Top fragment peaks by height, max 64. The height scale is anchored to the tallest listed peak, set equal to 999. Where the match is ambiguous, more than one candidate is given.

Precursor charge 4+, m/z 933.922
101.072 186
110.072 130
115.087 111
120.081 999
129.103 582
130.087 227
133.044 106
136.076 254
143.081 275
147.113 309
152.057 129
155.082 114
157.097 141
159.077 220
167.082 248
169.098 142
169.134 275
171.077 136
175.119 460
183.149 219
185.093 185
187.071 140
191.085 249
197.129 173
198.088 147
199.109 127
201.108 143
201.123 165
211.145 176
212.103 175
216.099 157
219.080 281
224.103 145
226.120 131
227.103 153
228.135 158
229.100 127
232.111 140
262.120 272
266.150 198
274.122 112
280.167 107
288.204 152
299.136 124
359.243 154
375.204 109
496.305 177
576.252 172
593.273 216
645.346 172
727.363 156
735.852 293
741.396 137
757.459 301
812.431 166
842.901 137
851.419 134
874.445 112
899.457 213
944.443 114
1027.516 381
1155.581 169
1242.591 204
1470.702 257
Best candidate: unidentified

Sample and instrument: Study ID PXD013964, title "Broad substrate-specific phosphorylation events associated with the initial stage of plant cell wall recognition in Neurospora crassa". Source organism: Neurospora crassa. Recorded for this sample: strain: FGSC 2489; genotype: wild type; medium: Vogel's salts, pre-grown on 2% sucrose; treatment: D-galacturonic acid + L-rhamnose; dose: 1 mM each; time: 2 minute; extract: IMAC phosphopeptide enrichment. Spectrometer: Q Exactive.